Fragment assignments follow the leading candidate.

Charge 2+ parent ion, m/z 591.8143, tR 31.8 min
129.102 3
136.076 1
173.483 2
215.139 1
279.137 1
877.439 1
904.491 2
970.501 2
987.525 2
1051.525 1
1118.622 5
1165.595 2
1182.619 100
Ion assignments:
279.137  y2
904.491  b7
1051.525  b8
215.139  y2-CH4SO
877.439  y7-CH4SO
987.525  b8-CH4SO
1182.619  precursor
136.076  imm Y
Call: KLKENYQM(ox)L (90%)
Modified residues: oxidation on M8; Calculated mass: 1181.6114 Da; Intensity explained: 90%; Backbone bonds with an ion: 2 of 8; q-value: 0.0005; Protein's organism: Homo sapiens

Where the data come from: The sample originates from Homo sapiens. Recorded for this sample: run type: fraction series; strain: SK-N-MC expressing HLA-A*02:01; material: cells; health: Ewing sarcoma; treatment: untreated; extract: HLA class I peptides (bb7.2 immunoprecipitation); fraction: 8. Sample preparation did not include digestion with a protease. The mass spectrometer used for acquisition was Orbitrap Fusion.